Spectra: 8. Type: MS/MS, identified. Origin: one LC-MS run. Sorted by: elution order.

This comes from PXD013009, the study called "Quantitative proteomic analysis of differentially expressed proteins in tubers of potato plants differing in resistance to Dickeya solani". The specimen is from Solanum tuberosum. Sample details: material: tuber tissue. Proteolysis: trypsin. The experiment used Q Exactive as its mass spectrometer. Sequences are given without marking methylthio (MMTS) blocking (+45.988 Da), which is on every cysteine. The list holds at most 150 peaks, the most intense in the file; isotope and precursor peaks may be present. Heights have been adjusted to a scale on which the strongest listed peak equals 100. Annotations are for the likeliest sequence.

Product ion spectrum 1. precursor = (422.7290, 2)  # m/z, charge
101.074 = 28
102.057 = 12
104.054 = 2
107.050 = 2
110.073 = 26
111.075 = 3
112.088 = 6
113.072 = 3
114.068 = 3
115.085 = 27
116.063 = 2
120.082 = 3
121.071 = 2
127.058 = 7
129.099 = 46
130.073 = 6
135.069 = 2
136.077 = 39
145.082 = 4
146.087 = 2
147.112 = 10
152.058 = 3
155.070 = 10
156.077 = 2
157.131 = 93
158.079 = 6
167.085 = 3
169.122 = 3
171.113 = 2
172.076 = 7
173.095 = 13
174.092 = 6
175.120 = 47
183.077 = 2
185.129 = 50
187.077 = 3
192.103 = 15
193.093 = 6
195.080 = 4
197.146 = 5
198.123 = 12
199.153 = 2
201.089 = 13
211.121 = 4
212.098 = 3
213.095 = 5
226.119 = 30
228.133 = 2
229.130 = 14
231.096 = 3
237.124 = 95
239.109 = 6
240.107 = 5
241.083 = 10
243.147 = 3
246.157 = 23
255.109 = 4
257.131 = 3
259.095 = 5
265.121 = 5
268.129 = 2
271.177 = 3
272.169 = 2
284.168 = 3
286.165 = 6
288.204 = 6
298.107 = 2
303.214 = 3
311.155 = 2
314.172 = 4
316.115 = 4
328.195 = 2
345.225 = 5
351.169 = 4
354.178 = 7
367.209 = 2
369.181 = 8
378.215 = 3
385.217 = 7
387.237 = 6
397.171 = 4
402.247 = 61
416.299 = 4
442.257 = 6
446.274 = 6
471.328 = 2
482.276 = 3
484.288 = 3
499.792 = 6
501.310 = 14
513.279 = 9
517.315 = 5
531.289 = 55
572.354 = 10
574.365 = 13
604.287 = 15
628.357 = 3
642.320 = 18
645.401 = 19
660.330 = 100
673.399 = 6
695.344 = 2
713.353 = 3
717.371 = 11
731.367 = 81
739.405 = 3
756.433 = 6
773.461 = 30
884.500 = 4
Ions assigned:
175.12  y1
246.16  y2
345.23  y3
402.25  y4
531.29  y5
660.33  y6
731.37  y7
185.13  b2
314.17  b3
229.13  y2-17
328.20  y3-17
385.22  y4-17
513.28  y5-18
642.32  y6-18
713.35  y7-18
171.11  int. VA
183.08  int. AE-18
201.09  int. AE
228.13  int. GVA
231.10  int. EE-28
241.08  int. EE-18
259.10  int. EE
316.12  int. EEG
102.06  imm. E
112.09  imm. R-17
Proposed peptides:
- LAEEGVAR, firm, 99%

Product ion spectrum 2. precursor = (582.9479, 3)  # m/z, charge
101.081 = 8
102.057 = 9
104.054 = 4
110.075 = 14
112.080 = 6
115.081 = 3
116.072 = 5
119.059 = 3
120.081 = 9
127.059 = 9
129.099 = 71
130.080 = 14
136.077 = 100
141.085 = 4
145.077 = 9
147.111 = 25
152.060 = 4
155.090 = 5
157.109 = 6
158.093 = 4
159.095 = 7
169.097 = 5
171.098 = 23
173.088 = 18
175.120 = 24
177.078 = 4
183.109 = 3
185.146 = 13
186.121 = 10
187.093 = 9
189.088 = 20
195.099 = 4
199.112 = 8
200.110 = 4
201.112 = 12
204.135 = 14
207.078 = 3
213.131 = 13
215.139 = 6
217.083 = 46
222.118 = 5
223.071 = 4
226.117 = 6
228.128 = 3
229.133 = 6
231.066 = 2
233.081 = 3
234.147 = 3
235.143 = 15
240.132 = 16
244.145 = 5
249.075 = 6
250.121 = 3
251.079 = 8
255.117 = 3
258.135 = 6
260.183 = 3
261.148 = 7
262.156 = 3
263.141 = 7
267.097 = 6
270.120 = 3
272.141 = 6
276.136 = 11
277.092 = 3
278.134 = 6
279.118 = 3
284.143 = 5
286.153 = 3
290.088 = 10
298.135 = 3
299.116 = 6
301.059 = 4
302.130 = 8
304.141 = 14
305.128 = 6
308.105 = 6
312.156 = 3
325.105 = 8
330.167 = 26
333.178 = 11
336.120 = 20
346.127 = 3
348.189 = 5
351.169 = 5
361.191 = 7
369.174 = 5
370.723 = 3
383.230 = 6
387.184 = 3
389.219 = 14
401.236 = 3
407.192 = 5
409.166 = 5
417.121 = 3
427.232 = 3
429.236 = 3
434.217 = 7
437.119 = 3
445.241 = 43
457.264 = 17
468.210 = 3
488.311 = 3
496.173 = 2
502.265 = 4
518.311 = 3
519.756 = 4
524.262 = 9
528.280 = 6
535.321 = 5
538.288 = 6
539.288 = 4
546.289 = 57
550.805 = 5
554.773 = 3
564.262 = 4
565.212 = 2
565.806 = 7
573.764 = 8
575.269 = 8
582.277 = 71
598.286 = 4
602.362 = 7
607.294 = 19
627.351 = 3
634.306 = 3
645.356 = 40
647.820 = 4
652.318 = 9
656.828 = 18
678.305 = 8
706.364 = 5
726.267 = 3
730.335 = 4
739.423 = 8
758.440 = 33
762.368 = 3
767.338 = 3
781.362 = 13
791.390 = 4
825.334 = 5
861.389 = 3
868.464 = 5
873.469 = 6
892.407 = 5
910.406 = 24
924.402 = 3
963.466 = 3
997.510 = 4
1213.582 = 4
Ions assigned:
147.11  y1
204.14  y2
602.36  y6
739.42  y7
868.46  y8
997.51  y9
1213.58  y11
607.29  y11(2+)
656.83  y12(2+)
706.36  y13(2+)
336.12  b3
554.77  y10-18(2+)
598.29  y11-18(2+)
647.82  y12-18(2+)
102.06  imm. E
136.08  imm. Y
Proposed peptides:
- GDYVVSEEEHNVGKGK, firm, 99%

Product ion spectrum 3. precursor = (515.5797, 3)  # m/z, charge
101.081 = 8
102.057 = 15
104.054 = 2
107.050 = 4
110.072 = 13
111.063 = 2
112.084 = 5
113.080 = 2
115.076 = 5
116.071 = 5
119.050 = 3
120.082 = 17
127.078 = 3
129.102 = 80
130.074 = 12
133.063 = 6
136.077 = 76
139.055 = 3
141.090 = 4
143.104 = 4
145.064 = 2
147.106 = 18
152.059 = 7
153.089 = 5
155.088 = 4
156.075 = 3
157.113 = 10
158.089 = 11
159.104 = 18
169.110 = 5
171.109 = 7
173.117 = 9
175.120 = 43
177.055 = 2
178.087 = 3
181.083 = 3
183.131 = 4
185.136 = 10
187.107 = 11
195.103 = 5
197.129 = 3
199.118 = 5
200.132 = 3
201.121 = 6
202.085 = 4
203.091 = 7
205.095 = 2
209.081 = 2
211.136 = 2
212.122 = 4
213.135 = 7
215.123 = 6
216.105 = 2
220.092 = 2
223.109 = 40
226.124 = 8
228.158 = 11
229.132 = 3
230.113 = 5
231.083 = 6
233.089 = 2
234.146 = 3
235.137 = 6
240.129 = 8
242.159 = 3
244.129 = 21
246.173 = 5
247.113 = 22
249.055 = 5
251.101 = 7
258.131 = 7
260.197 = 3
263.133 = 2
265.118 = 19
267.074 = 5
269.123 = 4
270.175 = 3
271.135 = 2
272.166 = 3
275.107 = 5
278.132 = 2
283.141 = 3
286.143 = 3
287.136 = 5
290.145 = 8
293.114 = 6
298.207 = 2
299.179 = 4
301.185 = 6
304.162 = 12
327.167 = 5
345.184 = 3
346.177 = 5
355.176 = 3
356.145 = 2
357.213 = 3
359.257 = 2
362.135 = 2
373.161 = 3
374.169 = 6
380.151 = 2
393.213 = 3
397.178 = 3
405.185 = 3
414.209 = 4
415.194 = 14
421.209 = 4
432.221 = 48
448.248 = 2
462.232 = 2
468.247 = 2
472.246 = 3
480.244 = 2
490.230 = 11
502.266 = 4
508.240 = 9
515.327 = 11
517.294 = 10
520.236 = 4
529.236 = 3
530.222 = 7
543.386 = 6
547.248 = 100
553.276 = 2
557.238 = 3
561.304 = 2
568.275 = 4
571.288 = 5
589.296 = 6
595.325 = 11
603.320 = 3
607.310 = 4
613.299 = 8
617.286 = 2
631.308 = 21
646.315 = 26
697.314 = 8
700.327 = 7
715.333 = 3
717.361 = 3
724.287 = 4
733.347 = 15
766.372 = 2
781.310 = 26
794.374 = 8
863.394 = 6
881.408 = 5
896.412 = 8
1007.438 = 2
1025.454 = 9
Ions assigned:
175.12  y1
304.16  y2
432.22  y3
547.25  y4
646.32  y5
733.35  y6
896.41  y7
1025.45  y8
293.11  b2
287.14  y2-17
414.21  y3-18
415.19  y3-17
529.24  y4-18
530.22  y4-17
715.33  y6-18
1007.44  y8-18
568.28  y9-18(2+)
374.17  b3-18
502.27  b4-18
631.31  b5-18
794.37  b6-18
881.41  b7-18
265.12  a2
187.11  int. SV
223.11  int. YS-28
251.10  int. YS
357.21  int. VKE
421.21  int. KEY
508.24  int. KEYS
136.08  imm. Y
Proposed peptides:
- EYVKEYSVDQER, firm, 99%

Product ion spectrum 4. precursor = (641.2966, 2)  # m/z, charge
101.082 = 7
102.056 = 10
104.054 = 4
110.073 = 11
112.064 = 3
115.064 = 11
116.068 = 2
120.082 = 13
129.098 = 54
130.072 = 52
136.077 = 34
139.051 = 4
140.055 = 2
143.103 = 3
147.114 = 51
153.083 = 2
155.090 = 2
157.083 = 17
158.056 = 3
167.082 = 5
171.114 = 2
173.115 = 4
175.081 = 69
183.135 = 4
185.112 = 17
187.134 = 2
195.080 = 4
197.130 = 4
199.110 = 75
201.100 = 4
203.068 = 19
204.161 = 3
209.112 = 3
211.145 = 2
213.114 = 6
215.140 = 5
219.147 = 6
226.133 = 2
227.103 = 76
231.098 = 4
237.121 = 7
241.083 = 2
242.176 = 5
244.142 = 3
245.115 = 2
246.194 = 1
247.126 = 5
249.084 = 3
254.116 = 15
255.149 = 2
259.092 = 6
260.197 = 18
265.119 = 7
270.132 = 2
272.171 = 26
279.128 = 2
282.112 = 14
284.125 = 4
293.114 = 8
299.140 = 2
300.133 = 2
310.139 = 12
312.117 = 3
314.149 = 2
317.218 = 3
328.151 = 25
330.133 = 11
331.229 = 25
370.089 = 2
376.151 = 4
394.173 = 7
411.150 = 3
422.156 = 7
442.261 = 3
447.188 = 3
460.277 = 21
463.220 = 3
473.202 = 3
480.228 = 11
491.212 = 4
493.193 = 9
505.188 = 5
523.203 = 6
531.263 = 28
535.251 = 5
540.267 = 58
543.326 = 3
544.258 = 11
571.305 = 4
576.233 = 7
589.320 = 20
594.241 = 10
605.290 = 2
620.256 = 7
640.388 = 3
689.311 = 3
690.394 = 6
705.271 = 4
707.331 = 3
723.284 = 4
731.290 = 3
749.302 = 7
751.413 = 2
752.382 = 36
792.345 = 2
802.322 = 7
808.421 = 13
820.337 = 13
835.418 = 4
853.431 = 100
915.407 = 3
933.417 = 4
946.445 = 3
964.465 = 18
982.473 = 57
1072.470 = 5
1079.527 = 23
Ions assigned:
147.11  y1
260.20  y2
460.28  y4
589.32  y5
752.38  y6
853.43  y7
982.47  y8
1079.53  y9
540.27  y9(2+)
203.07  b2
571.31  y5-18
835.42  y7-18
964.47  y8-18
531.26  y9-18(2+)
282.11  b3-18
411.15  b4-18
310.14  int. PET-18
328.15  int. PET
422.16  int. YEE
491.21  int. PETY
493.19  int. YEEA
523.20  int. ETYE
620.26  int. PETYE
749.30  int. PETYEE
102.06  imm. E
136.08  imm. Y
Proposed peptides:
- DSPETYEEALK, firm, 99%

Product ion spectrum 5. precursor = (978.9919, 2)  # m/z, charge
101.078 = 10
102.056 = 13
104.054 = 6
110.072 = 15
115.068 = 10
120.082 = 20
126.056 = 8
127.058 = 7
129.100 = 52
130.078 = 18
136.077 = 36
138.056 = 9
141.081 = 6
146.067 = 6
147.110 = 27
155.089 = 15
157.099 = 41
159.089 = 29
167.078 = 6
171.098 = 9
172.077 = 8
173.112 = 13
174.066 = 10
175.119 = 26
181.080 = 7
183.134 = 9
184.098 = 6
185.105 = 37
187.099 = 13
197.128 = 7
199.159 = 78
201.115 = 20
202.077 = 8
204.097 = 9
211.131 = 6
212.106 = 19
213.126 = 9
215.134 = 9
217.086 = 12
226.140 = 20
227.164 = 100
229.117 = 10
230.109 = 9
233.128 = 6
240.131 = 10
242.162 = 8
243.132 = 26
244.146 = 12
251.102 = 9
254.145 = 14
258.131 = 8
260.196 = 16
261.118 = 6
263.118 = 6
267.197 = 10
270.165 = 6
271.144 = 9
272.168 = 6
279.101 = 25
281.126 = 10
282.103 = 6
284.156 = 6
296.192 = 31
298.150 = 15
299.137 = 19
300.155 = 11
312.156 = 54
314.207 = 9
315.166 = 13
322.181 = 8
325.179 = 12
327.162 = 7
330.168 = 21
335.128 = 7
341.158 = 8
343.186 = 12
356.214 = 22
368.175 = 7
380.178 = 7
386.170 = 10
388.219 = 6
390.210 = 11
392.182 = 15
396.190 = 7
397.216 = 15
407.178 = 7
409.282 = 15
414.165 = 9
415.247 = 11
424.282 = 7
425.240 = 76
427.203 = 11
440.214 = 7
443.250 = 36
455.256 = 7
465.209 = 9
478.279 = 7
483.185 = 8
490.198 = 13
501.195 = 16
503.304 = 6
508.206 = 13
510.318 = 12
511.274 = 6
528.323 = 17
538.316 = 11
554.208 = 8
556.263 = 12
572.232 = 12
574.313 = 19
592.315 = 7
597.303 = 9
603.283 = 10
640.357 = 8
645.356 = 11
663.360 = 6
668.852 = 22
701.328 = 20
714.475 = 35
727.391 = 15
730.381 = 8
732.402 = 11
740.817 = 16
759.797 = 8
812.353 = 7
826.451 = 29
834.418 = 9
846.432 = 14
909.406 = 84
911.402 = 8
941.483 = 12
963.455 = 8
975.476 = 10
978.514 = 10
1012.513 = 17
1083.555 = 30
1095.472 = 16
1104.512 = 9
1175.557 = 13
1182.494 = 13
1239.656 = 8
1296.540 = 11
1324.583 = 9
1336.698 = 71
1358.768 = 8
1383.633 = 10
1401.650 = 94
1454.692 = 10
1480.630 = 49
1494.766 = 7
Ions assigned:
147.11  y1
260.20  y2
574.31  y5
645.36  y6
846.43  y8
975.48  y9
1104.51  y10
1175.56  y11
1401.65  y13
701.33  y13(2+)
356.21  b3
443.25  b4
1383.63  y13-18
425.24  b4-18
538.32  b5-18
102.06  imm. E
Proposed peptides:
- ILESIPEAEENSAGEQLK, firm, 99%

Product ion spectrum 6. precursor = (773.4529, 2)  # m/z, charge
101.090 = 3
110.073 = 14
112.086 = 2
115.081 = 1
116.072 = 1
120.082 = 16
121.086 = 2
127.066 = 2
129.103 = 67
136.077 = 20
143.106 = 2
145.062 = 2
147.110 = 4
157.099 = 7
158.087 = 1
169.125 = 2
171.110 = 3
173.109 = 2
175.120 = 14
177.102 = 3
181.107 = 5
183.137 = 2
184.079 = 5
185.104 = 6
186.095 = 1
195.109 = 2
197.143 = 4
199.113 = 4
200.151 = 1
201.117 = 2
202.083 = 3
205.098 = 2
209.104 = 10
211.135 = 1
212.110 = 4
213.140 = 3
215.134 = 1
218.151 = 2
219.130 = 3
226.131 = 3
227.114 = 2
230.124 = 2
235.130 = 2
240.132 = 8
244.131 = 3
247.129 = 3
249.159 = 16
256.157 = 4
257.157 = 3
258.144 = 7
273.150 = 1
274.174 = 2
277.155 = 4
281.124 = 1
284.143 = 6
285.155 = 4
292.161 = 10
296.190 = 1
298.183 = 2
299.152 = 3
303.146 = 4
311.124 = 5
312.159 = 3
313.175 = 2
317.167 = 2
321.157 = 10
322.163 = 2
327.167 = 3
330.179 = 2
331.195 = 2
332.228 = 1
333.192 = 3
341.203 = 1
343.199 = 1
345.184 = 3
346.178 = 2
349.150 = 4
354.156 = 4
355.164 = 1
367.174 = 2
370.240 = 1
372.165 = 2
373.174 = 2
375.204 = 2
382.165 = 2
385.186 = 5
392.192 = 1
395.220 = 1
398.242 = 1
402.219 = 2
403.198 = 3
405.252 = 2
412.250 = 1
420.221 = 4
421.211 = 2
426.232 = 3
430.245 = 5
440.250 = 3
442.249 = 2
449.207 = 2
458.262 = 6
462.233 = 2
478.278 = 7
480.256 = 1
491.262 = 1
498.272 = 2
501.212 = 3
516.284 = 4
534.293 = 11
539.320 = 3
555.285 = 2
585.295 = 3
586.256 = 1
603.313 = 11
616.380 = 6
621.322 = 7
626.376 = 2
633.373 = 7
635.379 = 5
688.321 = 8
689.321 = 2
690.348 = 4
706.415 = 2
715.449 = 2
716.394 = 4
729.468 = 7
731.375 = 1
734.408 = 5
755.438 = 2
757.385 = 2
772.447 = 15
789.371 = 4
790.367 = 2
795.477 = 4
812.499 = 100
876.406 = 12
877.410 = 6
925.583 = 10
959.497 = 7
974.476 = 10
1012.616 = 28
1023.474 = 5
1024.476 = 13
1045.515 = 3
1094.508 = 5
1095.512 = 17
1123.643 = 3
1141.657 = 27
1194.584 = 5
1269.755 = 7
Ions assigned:
175.12  y1
616.38  y5
715.45  y6
812.50  y7
925.58  y8
1012.62  y9
1141.66  y10
1269.76  y11
635.38  y11(2+)
277.16  b2
405.25  b3
534.29  b4
621.32  b5
734.41  b6
795.48  y7-17
398.24  y7-17(2+)
1123.64  y10-18
626.38  y11-18(2+)
603.31  b5-18
716.39  b6-18
249.16  a2
706.42  a6
343.20  int. TQL
403.20  int. YKE-18
421.21  int. YKE
426.23  int. PVTQ
458.26  int. KESI
539.32  int. PVTQL
112.09  imm. R-17
136.08  imm. Y
Proposed peptides:
- LYKESIPVTQLVR, firm, 99%

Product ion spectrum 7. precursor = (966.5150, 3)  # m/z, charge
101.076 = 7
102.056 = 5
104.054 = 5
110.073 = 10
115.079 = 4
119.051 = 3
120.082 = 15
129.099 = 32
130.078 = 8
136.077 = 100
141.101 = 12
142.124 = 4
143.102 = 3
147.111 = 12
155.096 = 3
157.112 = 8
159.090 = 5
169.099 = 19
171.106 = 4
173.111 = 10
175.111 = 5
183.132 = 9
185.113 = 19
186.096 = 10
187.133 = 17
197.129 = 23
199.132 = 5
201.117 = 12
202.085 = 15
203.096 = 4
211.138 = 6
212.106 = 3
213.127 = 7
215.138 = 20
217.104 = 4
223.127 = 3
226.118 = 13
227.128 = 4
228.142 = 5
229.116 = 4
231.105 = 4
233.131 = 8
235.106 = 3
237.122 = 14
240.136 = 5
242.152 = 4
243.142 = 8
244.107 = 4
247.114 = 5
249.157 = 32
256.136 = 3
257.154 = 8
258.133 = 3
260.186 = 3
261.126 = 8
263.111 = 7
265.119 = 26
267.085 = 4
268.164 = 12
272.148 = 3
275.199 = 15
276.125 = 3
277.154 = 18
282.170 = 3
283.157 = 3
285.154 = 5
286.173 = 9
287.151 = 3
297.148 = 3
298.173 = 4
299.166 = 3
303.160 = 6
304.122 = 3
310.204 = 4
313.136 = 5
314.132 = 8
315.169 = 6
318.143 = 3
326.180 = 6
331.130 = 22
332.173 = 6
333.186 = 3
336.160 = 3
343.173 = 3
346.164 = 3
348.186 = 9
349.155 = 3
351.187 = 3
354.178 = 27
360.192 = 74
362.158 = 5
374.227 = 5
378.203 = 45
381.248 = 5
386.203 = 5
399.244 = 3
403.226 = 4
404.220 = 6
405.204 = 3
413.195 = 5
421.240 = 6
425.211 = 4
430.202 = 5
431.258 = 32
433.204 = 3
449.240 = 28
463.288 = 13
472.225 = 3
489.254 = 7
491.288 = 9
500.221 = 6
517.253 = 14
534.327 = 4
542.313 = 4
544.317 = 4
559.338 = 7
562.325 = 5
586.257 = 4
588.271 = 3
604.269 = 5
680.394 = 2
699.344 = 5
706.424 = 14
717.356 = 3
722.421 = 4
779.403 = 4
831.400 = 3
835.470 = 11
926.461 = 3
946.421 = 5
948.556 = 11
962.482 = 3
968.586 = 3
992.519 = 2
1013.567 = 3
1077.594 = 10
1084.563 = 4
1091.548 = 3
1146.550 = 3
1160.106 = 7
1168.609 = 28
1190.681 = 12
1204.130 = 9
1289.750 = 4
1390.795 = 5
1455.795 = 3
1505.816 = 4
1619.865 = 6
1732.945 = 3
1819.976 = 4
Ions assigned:
147.11  y1
706.42  y6
835.47  y7
948.56  y8
1077.59  y9
1190.68  y10
1289.75  y11
1390.80  y12
1505.82  y13
1619.87  y14
1732.95  y15
1819.98  y16
1084.56  y19(2+)
1168.61  y21(2+)
1204.13  y22(2+)
215.14  b2
378.20  b3
491.29  b4
562.33  b5
1160.11  y21-17(2+)
197.13  b2-18
360.19  b3-18
544.32  b5-18
534.33  a5
226.12  int. PAG
240.14  int. APA
285.15  int. QGV
315.17  int. SLN
354.18  int. PAGQ
449.24  int. TYIA
604.27  int. PAGQYS
102.06  imm. E
120.08  imm. F
136.08  imm. Y
Proposed peptides:
- ITYIAPAGQYSLNDTVLELEFQGVKK, firm, 99%

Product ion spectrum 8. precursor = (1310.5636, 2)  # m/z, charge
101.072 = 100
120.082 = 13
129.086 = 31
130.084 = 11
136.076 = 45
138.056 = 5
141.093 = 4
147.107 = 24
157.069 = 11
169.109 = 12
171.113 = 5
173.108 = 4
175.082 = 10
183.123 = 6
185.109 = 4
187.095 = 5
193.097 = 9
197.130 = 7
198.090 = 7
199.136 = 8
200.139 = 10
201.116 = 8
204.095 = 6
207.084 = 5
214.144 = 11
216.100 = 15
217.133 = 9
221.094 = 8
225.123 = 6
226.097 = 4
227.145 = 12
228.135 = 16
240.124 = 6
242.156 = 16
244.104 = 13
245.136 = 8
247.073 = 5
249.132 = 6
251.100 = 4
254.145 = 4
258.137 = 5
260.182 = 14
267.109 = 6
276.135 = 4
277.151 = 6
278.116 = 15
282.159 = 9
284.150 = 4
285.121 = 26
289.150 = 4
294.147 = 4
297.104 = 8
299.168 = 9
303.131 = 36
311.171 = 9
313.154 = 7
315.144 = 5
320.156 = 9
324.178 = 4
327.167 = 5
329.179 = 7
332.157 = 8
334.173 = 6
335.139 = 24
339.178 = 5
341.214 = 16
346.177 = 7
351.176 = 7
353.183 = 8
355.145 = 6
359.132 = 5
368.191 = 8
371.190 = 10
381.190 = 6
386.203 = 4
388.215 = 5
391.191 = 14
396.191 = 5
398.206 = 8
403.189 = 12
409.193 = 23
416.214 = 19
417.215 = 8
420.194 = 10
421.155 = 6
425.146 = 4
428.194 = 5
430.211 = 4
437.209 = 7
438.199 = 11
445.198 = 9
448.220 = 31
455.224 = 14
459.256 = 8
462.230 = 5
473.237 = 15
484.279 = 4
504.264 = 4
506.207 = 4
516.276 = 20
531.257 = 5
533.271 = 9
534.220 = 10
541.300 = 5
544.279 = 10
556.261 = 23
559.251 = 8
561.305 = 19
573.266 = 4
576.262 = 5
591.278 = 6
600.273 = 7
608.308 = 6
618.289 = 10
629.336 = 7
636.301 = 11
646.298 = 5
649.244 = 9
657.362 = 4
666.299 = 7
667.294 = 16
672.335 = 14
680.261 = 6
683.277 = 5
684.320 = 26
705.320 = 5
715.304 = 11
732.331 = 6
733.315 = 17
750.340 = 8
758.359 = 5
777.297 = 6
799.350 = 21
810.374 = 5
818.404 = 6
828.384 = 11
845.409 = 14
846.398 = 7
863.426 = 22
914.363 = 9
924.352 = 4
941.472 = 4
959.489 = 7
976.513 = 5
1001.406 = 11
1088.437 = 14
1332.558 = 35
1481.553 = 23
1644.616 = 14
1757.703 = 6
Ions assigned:
409.19  y3
556.26  y4
684.32  y5
799.35  y6
1001.41  y8
1088.44  y9
1332.56  y11
1481.55  y12
1644.62  y13
1757.70  y14
303.13  b3
416.21  b4
473.24  b5
636.30  b6
750.34  b7
863.43  b8
976.51  b9
130.08  y1-17
667.29  y5-17
285.12  b3-18
398.21  b4-18
455.22  b5-18
618.29  b6-18
732.33  b7-18
733.32  b7-17
845.41  b8-18
846.40  b8-17
959.49  b9-17
388.22  a4
608.31  a6
311.17  int. SQL-18
329.18  int. SQL
334.17  int. LGY
386.20  int. SQLG
448.22  int. LGYN
462.23  int. QLGY
534.22  int. PFSSD
649.24  int. PFSSDD
101.07  imm. Q
120.08  imm. F
136.08  imm. Y
417.22  b4 13C
Proposed peptides:
- SSQLGYNLLYCPFSSDDQFCLK, firm, 99%